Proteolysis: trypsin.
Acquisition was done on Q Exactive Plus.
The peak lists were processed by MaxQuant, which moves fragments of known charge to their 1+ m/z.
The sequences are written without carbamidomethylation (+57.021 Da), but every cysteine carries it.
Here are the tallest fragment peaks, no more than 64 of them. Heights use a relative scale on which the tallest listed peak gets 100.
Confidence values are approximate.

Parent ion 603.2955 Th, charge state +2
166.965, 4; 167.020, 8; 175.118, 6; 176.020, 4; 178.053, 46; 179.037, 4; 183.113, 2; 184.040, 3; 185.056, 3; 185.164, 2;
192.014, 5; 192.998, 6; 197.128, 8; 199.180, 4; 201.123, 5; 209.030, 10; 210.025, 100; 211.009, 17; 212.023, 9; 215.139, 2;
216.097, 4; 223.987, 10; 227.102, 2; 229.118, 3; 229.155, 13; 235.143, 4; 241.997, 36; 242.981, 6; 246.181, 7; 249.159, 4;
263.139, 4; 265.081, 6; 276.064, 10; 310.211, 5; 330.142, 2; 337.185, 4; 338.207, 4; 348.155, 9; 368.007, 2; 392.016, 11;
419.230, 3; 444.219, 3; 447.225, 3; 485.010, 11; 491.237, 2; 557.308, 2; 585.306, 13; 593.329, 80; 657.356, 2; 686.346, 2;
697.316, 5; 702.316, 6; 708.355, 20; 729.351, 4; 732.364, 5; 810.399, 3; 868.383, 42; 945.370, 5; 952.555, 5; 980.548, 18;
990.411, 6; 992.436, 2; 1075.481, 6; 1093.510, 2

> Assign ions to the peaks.
593.329: y(5), 868.383: y(7), 708.355: y(6), 229.155: y(2)-NH3, 348.155: int(PSY), 197.128: a(2), 246.181: y(2), 310.211: a(3), 338.207: b(3), 447.225: int(PSYV), 491.237: y(8)(2+), 330.142: int(PSY-H2O)

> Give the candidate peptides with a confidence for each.
#1 (-17.03)-QLICDPSYVK 0.98

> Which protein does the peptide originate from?
Rab GDP dissociation inhibitor beta (GDI2, P50395), residues 279 to 288.

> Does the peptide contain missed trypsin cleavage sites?
Zero.